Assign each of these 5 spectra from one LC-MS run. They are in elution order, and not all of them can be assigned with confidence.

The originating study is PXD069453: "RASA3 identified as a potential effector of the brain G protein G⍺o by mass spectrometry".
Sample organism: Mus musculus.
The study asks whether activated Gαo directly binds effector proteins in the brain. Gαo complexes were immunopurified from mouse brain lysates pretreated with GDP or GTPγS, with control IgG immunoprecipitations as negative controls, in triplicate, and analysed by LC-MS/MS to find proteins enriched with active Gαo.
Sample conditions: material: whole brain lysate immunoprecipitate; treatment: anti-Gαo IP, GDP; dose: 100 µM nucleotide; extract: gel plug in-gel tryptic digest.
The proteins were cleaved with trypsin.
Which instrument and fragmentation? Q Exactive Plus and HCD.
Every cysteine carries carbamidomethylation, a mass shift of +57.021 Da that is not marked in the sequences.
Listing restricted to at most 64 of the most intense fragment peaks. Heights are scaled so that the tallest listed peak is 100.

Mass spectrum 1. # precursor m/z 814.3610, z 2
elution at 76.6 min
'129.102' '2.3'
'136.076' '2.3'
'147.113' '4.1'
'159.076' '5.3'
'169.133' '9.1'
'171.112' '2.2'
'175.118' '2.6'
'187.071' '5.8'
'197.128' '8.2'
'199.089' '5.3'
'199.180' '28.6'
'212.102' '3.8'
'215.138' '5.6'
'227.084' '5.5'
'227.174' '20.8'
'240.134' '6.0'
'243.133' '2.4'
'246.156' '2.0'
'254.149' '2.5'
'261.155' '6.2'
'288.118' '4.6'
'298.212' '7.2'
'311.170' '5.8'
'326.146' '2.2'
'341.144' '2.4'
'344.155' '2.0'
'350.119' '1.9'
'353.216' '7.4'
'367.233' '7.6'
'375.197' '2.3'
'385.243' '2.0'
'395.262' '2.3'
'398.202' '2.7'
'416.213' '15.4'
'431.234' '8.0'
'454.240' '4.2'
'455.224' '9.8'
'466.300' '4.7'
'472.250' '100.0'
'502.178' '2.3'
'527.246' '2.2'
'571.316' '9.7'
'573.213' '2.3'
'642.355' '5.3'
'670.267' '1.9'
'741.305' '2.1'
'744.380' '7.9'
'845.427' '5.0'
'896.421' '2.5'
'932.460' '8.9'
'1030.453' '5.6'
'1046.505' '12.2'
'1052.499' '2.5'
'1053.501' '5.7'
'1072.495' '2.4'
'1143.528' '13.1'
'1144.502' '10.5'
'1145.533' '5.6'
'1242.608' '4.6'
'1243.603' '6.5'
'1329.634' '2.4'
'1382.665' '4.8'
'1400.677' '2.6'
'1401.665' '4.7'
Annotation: 175.118 [y1], 246.156 [y2], 431.234 [y4], 187.071 [b2], 288.118 [b3], 744.380 [y7-H3PO4], 845.427 [y8-H3PO4], 932.460 [y9-H3PO4], 1046.505 [y10-H3PO4], 1242.608 [y12-H3PO4], 159.076 [a2], 1243.603 [y12-H3PO4 13C]
Hits:
  GETPVNSTMS[Phospho]IGQAR, 90%
Calculated monoisotopic mass: 1626.7073 Da | Observed mass: 1626.707 Da

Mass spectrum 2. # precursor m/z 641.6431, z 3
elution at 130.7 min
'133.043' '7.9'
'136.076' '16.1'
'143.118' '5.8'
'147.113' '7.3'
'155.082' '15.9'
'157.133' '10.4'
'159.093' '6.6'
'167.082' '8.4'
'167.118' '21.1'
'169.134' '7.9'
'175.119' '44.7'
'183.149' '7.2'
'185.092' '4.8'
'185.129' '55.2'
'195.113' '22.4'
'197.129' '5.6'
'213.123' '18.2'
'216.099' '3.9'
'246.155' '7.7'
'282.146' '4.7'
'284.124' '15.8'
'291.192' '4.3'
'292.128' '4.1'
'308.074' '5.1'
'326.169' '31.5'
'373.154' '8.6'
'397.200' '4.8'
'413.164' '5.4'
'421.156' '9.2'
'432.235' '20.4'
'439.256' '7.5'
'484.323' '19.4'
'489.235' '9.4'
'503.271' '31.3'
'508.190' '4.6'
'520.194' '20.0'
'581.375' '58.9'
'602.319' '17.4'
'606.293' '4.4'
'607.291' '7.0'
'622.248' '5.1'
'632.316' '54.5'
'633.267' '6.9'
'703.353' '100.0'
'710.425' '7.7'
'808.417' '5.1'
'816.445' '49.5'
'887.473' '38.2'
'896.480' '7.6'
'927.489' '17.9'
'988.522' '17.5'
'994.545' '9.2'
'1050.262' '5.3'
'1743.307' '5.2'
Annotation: 175.119 [y1], 246.155 [y2], 432.235 [y3], 503.271 [y4], 632.316 [y5], 703.353 [y6], 816.445 [y7], 887.473 [y8], 988.522 [y9], 213.123 [b2], 373.154 [b3], 520.194 [b4], 633.267 [b5], 195.113 [b2-H2O], 185.129 [a2], 216.099 [internal NT], 308.074 [internal CM[Oxidation]], 421.156 [internal CM[Oxidation]L], 508.190 [internal CM[Oxidation]LS], 133.043 [imm C(cam)], 159.093 [imm W]
Hits:
  [Acetyl]-AVCM[Oxidation]LSNTTAIAEAWAR, 80%
  none of these, 20%
Observed mass: 1921.907 Da

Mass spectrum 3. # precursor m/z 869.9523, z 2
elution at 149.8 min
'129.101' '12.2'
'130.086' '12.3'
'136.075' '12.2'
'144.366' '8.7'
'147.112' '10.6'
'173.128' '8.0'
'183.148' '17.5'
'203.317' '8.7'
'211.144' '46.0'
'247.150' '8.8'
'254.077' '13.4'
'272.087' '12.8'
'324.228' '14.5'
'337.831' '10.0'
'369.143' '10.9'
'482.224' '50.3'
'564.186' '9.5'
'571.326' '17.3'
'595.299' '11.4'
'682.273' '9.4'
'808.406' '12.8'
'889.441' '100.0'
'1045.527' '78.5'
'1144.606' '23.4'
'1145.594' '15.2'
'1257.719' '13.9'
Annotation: 147.112 [y1], 889.441 [y8], 1045.527 [y10], 1144.606 [y11], 272.087 [b2], 369.143 [b3], 482.224 [b4], 595.299 [b5], 129.101 [y1-H2O], 130.086 [y1-NH3], 254.077 [b2-H2O], 183.148 [internal PL-CO], 211.144 [internal PL], 324.228 [internal PLL]
Hits:
  [Acetyl]-NDPLLVGVPASENPFK, 40%
  none of these, 60%
Observed mass: 1737.890 Da

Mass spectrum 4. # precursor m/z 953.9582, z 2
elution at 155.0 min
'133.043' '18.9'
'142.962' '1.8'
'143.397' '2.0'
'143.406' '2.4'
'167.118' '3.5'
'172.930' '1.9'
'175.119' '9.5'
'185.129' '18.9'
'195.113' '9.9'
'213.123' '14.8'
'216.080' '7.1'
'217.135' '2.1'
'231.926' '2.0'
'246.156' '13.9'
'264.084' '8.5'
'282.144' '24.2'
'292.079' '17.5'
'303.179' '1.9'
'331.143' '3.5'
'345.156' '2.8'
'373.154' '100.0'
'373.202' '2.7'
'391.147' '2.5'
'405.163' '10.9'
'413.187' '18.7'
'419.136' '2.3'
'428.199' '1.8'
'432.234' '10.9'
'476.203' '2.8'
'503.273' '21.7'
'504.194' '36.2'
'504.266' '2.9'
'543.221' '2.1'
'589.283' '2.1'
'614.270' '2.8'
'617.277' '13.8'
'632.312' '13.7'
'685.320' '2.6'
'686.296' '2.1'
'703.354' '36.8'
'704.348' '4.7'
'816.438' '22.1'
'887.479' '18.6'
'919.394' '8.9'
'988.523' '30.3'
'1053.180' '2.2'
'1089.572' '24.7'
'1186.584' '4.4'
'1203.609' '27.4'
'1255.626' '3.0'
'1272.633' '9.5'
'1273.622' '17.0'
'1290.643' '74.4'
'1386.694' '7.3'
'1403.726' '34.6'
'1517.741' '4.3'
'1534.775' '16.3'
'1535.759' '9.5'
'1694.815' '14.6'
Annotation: 175.119 [y1], 246.156 [y2], 432.234 [y3], 503.273 [y4], 632.312 [y5], 703.354 [y6], 816.438 [y7], 887.479 [y8], 988.523 [y9], 1089.572 [y10], 1203.609 [y11], 1290.643 [y12], 1403.726 [y13], 1534.775 [y14], 1694.815 [y15], 213.123 [b2], 373.154 [b3], 504.194 [b4], 617.277 [b5], 919.394 [b8], 1186.584 [y11-NH3], 1272.633 [y12-H2O], 1273.622 [y12-NH3], 1386.694 [y13-NH3], 1517.741 [y14-NH3], 195.113 [b2-H2O], 686.296 [b6-H2O], 185.129 [a2], 345.156 [a3], 476.203 [a4], 589.283 [a5], 264.084 [internal CM-CO], 292.079 [internal CM], 391.147 [internal VCM], 405.163 [internal CML], 133.043 [imm C(cam)]
Hits:
  [Acetyl]-AVCMLSNTTAIAEAWAR, 90%
Calculated monoisotopic mass: 1905.9077 Da | Observed mass: 1905.902 Da

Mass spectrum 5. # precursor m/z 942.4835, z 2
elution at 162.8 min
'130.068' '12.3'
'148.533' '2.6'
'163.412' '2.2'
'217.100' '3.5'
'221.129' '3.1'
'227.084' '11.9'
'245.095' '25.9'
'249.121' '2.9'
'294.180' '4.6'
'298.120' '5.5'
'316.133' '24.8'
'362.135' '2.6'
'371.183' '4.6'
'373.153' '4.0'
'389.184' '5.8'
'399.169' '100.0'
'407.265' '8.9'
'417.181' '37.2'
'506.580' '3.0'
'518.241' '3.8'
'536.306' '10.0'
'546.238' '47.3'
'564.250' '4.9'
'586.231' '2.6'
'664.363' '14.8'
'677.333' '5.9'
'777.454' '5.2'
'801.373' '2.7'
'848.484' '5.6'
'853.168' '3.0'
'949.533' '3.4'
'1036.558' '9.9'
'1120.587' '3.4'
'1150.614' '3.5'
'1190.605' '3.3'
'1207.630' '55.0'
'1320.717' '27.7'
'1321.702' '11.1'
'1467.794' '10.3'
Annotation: 294.180 [y2], 407.265 [y3], 536.306 [y4], 664.363 [y5], 777.454 [y6], 848.484 [y7], 949.533 [y8], 1036.558 [y9], 1150.614 [y10], 1207.630 [y11], 1320.717 [y12], 1467.794 [y13], 245.095 [b2], 316.133 [b3], 417.181 [b4], 564.250 [b5], 677.333 [b6], 1190.605 [y11-NH3], 227.084 [b2-H2O], 298.120 [b3-H2O], 399.169 [b4-H2O], 546.238 [b5-H2O], 217.100 [a2], 389.184 [a4], 221.129 [internal TF-CO], 249.121 [internal TF]
Hits:
  [Acetyl]-MAATFIGNSTAIQELFK, 90%
Calculated monoisotopic mass: 1882.9499 Da | Observed mass: 1882.952 Da